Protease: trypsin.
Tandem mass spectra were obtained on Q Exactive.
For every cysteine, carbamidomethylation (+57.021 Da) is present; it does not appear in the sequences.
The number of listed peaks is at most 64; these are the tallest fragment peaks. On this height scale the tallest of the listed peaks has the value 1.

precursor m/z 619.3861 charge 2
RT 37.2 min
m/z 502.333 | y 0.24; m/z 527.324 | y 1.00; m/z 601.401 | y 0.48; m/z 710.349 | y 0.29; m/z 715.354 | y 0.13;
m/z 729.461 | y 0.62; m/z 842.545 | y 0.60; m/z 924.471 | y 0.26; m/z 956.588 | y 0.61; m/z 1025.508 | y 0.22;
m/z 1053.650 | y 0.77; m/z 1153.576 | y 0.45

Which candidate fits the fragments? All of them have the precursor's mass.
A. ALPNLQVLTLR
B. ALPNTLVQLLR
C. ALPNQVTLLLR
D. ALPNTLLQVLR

A

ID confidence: 0.99
Fragment matches:
502.33 y4
527.32 y9(2+)
601.40 y5
729.46 y6
842.55 y7
956.59 y8
1053.65 y9